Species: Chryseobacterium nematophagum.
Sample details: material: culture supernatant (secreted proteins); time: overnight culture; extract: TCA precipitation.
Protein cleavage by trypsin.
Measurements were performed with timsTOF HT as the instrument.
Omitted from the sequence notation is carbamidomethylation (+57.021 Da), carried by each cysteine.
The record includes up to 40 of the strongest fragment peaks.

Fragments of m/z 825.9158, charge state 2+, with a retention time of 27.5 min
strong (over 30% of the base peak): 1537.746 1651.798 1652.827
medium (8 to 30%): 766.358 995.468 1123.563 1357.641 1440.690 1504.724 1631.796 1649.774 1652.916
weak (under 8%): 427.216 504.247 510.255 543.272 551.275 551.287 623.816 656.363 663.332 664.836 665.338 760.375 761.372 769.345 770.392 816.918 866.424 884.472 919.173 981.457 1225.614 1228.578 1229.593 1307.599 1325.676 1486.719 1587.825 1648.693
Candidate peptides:
1. IPN[+0.9840]TTKEVSEEQFK (confidence 99%)
Calculated mass: 1649.8148 Da; Explained intensity: 43%; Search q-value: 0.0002; Observed mass: 1649.817 Da
Peak identities:
  551.287 y4
  866.424 y7
  995.468 y8
  1123.563 y9
  1325.676 y11
  663.332 y11^2+
  1440.690 y12
  1537.746 y13
  427.216 b4
  656.363 b6
  884.472 b8
  1229.593 b11
  1357.641 b12
  1504.724 b13
  760.375 y13-H2O^2+
  510.255 b5-H2O
  1486.719 b13-H2O
  816.918 parent-H2O^2+